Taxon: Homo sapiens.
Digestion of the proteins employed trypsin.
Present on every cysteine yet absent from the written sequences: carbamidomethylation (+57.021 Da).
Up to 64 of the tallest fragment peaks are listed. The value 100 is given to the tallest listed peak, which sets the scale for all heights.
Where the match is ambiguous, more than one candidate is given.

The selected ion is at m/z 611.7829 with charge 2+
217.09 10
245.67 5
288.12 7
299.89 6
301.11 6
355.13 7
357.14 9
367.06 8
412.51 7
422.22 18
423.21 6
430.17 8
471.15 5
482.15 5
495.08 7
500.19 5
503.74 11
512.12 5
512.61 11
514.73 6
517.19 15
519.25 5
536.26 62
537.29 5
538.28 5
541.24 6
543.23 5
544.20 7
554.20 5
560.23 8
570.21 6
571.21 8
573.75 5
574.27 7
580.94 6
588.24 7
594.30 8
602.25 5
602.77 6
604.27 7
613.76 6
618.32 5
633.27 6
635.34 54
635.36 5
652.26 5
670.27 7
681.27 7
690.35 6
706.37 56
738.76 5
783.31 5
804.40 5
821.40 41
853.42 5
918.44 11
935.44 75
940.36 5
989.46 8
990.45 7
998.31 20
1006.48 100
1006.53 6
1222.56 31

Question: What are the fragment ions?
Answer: 422.22 (y4); 536.26 (y5); 635.34 (y6); 706.37 (y7); 821.40 (y8); 935.44 (y9); 1006.48 (y10); 503.74 (y10++); 217.09 (b2); 288.12 (b3); 517.19 (b5); 519.25 (y5-NH3); 618.32 (y6-NH3); 989.46 (y10-NH3); 570.21 (b6-H2O); 571.21 (b6-NH3); 670.27 (b7-NH3); 602.77 (precursor-H2O++); 1222.56 (precursor)

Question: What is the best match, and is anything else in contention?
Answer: SEANDAVNSSTK (99%)

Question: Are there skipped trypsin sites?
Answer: The peptide contains none.

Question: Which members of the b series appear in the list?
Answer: b2, b3 and b5.